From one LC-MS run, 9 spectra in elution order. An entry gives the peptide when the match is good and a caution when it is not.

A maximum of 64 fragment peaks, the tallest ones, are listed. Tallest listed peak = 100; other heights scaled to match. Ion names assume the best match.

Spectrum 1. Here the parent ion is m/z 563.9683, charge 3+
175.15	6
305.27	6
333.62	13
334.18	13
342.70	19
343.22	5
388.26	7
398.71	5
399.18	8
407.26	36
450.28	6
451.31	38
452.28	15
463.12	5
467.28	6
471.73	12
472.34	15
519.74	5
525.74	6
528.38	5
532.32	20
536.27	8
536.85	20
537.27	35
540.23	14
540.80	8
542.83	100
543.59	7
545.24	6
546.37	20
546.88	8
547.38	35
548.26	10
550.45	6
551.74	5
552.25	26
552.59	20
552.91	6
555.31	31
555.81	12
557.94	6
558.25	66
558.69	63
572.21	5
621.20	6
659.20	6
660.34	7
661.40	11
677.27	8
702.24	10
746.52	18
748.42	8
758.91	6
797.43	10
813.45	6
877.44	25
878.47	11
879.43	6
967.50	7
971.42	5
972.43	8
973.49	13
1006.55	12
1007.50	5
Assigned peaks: {"prec-18^3": 558.25, "b4^2 or b7^3": 407.26, "b2": 547.38, "y7": 877.44, "b3^2": 342.70, "y4": 472.34, "y8": 1006.55, "b5^2": 471.73, "y7+i": 878.47, "b9^2": 702.24, "b2+i": 548.26, "y6": 748.42, "b6^2": 536.27, "b4": 813.45, "y1": 175.15, "y9^2": 572.21, "y8+i": 1007.50}
Candidates: {"K[+304.2071]NHEEEM[+15.9949]LALR": "85%", "[+304.2071]-KNHEEEM[+15.9949]LALR": "5%"}
The site of the modification is ambiguous.
Modified residues: a TMTpro tag on K1 and oxidation on M7; Source protein: Keratin, type I cytoskeletal 16 (KRT16, P08779); Precursor neutral mass: 1688.883 Da

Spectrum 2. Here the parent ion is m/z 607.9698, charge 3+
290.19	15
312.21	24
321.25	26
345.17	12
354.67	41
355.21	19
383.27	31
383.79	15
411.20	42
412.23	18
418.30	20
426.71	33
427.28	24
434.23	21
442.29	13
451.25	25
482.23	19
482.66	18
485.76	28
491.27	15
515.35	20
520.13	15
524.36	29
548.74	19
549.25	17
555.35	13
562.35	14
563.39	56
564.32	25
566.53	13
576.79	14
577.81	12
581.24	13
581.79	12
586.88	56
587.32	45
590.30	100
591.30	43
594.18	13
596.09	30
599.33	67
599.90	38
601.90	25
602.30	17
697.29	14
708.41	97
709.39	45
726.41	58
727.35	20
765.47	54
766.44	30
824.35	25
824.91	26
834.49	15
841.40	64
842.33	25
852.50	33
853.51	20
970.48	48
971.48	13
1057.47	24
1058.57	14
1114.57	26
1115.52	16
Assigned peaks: {"y6": 708.41, "b4": 841.40, "b3": 726.41, "b2": 563.39, "y7": 765.47, "b5": 970.48, "y6+i": 709.39, "y3": 411.20, "y6^2": 354.67, "y8^2": 426.71, "y8": 852.50, "y7^2": 383.27, "y7+i": 766.44, "y4": 524.36, "b7": 1114.57, "b4-17 or b12^2": 824.35, "b2+i": 564.32, "b4+i": 842.33, "y2": 312.21, "b6": 1057.47, "b1": 434.23, "y8+i": 853.51, "b3+i": 727.35, "y10^2 or b7-18^2": 548.74, "prec-18^3": 602.30, "b7+i": 1115.52, "y9^2": 491.27, "y8-18": 834.49, "b6+i": 1058.57, "b5+i": 971.48}
Candidates: {"[+304.2071]-Q[+0.9840]EYDESGPSIVHR": "98%"}
Modified residues: a TMTpro tag on the N-terminus and deamidation on Q1; Precursor neutral mass: 1820.888 Da

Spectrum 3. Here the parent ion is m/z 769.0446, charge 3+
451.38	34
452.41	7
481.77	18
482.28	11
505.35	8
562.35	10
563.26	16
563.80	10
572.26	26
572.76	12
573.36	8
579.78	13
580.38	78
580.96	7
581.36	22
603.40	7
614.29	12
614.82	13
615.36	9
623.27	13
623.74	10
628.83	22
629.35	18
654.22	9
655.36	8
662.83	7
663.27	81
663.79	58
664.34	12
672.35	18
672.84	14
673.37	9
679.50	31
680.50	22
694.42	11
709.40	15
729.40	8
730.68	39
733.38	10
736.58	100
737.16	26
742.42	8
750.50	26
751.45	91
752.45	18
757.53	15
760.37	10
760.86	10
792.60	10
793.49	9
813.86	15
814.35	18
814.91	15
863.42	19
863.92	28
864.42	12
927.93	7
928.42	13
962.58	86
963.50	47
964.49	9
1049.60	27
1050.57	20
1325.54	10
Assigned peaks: {"prec-98^3": 736.58, "y6": 962.58, "b10-18^2": 663.27, "y2": 580.38, "y6+i": 963.50, "y1": 451.38, "y3": 679.50, "y7": 1049.60, "b8^2": 572.26, "y4": 750.50, "b9^2": 628.83, "y7+i": 1050.57, "b14^2": 863.42, "y6^2": 481.77, "b13^2": 813.86, "b9-98^2": 579.78, "b10-98^2": 623.27, "y2-18": 562.35, "b5": 760.37, "b5-18": 742.42, "b12-98^2": 729.40, "y1+i": 452.41, "b15^2": 927.93}
Candidates: {"[+304.2071]-SSGHSS[+79.9663]SELSPDAVEK[+304.2071]": "65%", "[+304.2071]-SSGHSSS[+79.9663]ELSPDAVEK[+304.2071]": "15%", "[+304.2071]-SSGHS[+79.9663]SSELSPDAVEK[+304.2071]": "15%", "[+304.2071]-SS[+79.9663]GHSSSELSPDAVEK[+304.2071]": "5%"}
The site of the modification is ambiguous.
Source protein: Serine/arginine repetitive matrix protein 2 (SRRM2, Q9UQ35); Precursor neutral mass: 2304.112 Da

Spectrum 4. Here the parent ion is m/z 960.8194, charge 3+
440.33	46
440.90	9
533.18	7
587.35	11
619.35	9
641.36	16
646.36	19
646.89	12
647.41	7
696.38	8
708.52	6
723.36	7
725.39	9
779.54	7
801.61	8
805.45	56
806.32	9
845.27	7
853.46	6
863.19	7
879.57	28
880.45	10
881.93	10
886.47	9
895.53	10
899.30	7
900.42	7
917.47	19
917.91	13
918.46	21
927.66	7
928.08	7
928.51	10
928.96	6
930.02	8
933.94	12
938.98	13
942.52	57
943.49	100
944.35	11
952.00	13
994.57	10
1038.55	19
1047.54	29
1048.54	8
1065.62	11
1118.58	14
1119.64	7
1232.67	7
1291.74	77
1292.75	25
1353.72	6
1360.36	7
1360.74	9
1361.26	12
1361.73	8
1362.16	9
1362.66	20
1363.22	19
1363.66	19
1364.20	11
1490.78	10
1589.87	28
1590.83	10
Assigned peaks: {"b16^2": 943.49, "y10": 1291.74, "b5": 805.45, "y6^2": 440.33, "b7": 1047.54, "b13": 1589.87, "y6": 879.57, "y10+i": 1292.75, "b6": 918.46, "y18^2": 1038.55, "y16^2": 917.47, "y10^2 or y3-18": 646.36, "b8": 1118.58, "y8": 1065.62, "b13+i": 1590.83, "b12": 1490.78, "y15^2": 881.93, "y6+i": 880.45, "y7": 994.57, "b3": 619.35, "b5+i": 806.32, "y11^2": 696.38, "b8+i": 1119.64, "y8^2": 533.18, "b10": 1232.67, "b22^2": 1353.72, "y14^2": 853.46}
Candidates: {"[+304.2071]-GQEADLEAGGEEVPEAN[+0.9840]GSAGK[+304.2071]R": "90%"}
Modified residues: a TMTpro tag on the N-terminus, deamidation on N17 and a TMTpro tag on K22; Source protein: Cell growth-regulating nucleolar protein (LYAR, Q9NX58); Precursor neutral mass: 2879.436 Da

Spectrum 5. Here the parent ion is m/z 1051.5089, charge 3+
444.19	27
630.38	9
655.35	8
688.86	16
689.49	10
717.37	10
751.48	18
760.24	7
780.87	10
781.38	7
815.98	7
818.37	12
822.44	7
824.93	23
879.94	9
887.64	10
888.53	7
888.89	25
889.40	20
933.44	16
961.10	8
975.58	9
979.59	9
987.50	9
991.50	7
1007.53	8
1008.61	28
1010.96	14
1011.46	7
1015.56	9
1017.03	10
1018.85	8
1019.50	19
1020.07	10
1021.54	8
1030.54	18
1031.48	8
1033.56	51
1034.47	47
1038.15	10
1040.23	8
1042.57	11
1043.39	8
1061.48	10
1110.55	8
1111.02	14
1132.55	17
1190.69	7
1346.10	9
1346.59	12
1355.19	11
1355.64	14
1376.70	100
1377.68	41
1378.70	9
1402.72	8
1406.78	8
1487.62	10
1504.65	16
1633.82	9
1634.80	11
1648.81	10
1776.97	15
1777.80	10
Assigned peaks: {"y13": 1376.70, "y13+i": 1377.68, "y4": 444.19, "b13^2": 888.89, "b12^2": 824.93, "y11": 1132.55, "y14": 1504.65, "y9": 933.44, "y13^2": 688.86, "b13": 1776.97, "b22^2": 1355.64, "b17^2": 1111.02, "b15^2": 1010.96, "y8": 818.37, "y15+i": 1634.80, "y7": 717.37, "b12": 1648.81, "b13+i": 1777.80, "y10": 1061.48, "y15": 1633.82, "y6": 630.38, "b13-18^2": 879.94, "y24^3": 979.59, "b10": 1406.78, "b8": 1190.69}
Candidates: {"SEPVK[+304.2071]EESSELEQPFAQDTSSVGPDR": "90%"}
Modified residues: a TMTpro tag on K5; Precursor neutral mass: 3151.505 Da

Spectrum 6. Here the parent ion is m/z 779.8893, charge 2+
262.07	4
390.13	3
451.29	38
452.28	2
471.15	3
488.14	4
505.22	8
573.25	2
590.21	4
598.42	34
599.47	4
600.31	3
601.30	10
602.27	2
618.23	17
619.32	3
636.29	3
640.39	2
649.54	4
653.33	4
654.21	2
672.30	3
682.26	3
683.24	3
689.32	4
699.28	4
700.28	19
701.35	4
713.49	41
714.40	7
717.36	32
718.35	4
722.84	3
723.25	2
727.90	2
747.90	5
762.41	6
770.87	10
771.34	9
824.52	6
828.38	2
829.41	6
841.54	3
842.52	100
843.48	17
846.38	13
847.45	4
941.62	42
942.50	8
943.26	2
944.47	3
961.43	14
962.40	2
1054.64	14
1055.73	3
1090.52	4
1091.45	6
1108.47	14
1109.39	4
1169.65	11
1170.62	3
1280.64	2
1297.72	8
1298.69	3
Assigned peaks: {"y4": 842.52, "y5": 941.62, "y3": 713.49, "y1": 451.29, "y2": 598.42, "b6": 717.36, "b6-17": 700.28, "y4+i": 843.48, "b5": 618.23, "b9": 1108.47, "y6": 1054.64, "b8": 961.43, "b7": 846.38, "y7": 1169.65, "b5-17": 601.30, "prec-18^2": 770.87, "b4": 505.22, "y8": 1297.72, "y5+i": 942.50, "y3+i": 714.40, "y4-18": 824.52, "b9-17": 1091.45, "b7-17": 829.41, "b9+i": 1109.39, "a6": 689.32, "b9-18": 1090.52, "y2+i": 599.47, "y8^2": 649.54, "b6+i": 718.35, "b2": 262.07, "b6-18": 699.28, "b6-17+i": 701.35, "b7+i": 847.45, "b4-17": 488.14, "b8-17": 944.47, "b3": 390.13, "y7+i": 1170.62, "y6+i": 1055.73, "b5+i": 619.32, "y8+i": 1298.69, "y8-17": 1280.64, "b7-18": 828.38, "y1+i": 452.28, "b8+i": 962.40, "b5-17+i": 602.27}
Candidates: {"NM[+15.9949]QDLVEDFK[+304.2071]": "99%"}
Modified residues: oxidation on M2 and a TMTpro tag on K10; Source protein: Keratin, type II cytoskeletal 5 (KRT5, P13647); Precursor neutral mass: 1557.764 Da

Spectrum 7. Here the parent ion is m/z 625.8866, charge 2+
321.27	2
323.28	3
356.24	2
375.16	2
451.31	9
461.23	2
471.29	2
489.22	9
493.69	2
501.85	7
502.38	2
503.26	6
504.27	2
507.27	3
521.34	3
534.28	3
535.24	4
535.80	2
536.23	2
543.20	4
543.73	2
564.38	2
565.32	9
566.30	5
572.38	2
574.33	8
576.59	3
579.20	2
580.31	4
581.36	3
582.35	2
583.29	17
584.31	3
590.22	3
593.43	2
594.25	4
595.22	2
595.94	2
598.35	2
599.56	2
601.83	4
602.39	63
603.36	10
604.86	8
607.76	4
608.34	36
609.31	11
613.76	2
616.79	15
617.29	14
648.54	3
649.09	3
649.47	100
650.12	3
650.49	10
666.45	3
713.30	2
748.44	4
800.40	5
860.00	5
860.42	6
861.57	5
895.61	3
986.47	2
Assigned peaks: {"y3": 649.47, "b5": 602.39, "prec-18^2": 616.79, "b5+i": 603.36, "y1": 451.31, "a5": 574.33, "b4": 503.26, "b7": 800.40, "y4": 748.44, "y5": 895.61, "b3": 356.24, "b4+i": 504.27}
Candidates: {"IIEFVPTK[+304.2071]": "90%"}
Modified residues: a TMTpro tag on K8; Source protein: Acetyl-CoA carboxylase 1 (ACACA, Q13085); Precursor neutral mass: 1249.759 Da

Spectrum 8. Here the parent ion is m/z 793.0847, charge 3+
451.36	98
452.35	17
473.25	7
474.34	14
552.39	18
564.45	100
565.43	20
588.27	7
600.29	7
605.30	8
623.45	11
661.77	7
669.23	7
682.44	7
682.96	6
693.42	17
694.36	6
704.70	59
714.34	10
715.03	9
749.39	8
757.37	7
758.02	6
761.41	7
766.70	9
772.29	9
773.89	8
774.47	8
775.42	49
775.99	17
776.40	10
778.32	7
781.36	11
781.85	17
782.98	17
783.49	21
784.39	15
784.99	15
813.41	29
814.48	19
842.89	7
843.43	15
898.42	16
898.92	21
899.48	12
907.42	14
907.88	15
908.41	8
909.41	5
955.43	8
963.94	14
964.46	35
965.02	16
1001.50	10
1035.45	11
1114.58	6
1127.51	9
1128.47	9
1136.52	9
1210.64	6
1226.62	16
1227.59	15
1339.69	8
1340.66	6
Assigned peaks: {"y2": 564.45, "y1": 451.36, "b17^2": 964.46, "b7": 813.41, "y2+i": 565.43, "b7+i": 814.48, "y3": 693.42, "y11^2": 782.98, "y1+i": 452.35, "b16-18^2": 898.42, "b11": 1226.62, "b11+i": 1227.59, "b16^2": 907.42, "b6": 714.34, "b10": 1127.51, "b12": 1339.69, "y9^2": 682.44, "b15^2": 842.89, "b5": 600.29, "b12+i": 1340.66, "y3+i": 694.36}
Candidates: {"VENQENVSNLVIEDTELK[+304.2071]": "99%"}
Modified residues: a TMTpro tag on K18; Source protein: Adenylyl cyclase-associated protein 1 (CAP1, Q01518); Precursor neutral mass: 2376.232 Da

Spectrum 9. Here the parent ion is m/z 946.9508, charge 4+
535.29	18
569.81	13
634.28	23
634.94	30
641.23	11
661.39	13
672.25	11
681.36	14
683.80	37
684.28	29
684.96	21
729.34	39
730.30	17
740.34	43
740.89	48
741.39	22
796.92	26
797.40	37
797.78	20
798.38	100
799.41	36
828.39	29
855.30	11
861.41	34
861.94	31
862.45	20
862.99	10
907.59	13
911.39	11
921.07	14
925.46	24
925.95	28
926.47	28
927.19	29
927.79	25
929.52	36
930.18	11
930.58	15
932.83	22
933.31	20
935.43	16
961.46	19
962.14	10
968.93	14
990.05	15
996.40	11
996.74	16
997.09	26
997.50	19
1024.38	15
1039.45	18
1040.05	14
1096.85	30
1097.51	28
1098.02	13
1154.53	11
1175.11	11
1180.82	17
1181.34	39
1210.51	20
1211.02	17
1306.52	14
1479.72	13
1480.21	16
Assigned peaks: {"b4": 798.38, "b11^2": 740.89, "y7": 729.34, "b10^2": 683.80, "b4+i": 799.41, "b13^2": 861.41, "b18^2 or y21^2": 1096.85, "y8": 828.39, "y9-17 or y26^3": 926.47, "b12^2": 796.92, "b14^2 or y9-18": 925.46, "b9^2": 634.28, "y18^2": 932.83, "y23^2": 1210.51, "b17^2": 1039.45, "y5": 535.29, "y7+i": 730.30, "b31^3": 1180.82, "b6-17": 935.43, "y29^3": 996.74, "y12": 1306.52, "b11": 1479.72, "b3": 661.39, "b8^2": 569.81, "y16^2": 855.30, "y6": 672.25}
Candidates: {"[+304.2071]-LNEHPGGEEVLLEQAGVDASESFEDVGHSSDAR": "99%"}
Modified residues: a TMTpro tag on the N-terminus; Source protein: Cytochrome b5 type B (CYB5B, O43169); Precursor neutral mass: 3783.774 Da

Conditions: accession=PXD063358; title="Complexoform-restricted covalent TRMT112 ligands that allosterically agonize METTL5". Sample species: Homo sapiens. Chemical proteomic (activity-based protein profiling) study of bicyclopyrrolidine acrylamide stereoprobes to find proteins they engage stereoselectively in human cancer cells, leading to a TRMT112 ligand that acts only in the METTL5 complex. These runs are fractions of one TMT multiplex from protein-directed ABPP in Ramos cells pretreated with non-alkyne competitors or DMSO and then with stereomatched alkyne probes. Conditions of this sample: strain: Ramos; material: cells; extract: streptavidin enrichment of probe-labelled proteins (protein-directed ABPP); method: TMT multiplex, MS3, Orbitrap; multiplexed conditions: DMSO or competitors FWG-1A, FWG-1B, FWG-2A, FWG-2B (50 µM, 3 h) followed by alkyne probes FWG-3A, FWG-3B, FWG-4A, FWG-4B (10 µM, 1 h); fraction: 03. The protease used was trypsin. The experiment used CID for fragmentation. Fragment tolerance: 0.5 m/z.